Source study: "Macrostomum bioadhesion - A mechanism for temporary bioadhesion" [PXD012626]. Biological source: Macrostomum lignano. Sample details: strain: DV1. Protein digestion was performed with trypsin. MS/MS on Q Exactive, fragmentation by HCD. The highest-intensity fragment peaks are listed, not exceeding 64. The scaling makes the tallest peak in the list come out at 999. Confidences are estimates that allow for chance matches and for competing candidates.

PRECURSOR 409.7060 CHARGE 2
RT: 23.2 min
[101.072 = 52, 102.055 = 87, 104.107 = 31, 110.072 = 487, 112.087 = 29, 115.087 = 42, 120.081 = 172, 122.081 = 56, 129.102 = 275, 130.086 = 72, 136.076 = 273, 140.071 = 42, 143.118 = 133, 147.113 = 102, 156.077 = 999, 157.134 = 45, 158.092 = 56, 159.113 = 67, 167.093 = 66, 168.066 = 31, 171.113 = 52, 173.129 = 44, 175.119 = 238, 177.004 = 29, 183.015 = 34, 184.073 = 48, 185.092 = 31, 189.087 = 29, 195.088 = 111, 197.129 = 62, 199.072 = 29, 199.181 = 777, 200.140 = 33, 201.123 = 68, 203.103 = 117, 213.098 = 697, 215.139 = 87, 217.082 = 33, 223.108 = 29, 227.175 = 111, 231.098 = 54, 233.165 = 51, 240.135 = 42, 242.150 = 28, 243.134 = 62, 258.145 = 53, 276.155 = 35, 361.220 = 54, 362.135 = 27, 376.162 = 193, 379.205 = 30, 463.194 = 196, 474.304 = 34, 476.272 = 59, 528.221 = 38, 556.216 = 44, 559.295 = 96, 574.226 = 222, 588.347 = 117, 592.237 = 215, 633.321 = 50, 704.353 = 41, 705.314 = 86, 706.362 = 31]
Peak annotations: 156.077 [y1+], 213.098 [y2+], 376.162 [y3+], 463.194 [y4+], 592.237 [y5+], 705.314 [y6+], 227.175 [b2+], 195.088 [y2-H2O+], 574.226 [y5-H2O+], 199.181 [a2+], 189.087 [internal ES-CO], 199.072 [internal ES-H2O], 215.139 [internal IE-CO], 217.082 [internal ES], 243.134 [internal IE], 102.055 [imm E], 110.072 [imm H], 136.076 [imm Y]
Peptide candidates:
  IIESYGH (99%)
Modifications: none | Chemical formula: C37H55N9O12 | Monoisotopic mass: 817.3970 Da | Precursor mass error: +0.5 ppm | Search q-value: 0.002 | Neutral mass: 817.397 Da | Residues the ladder does not order: none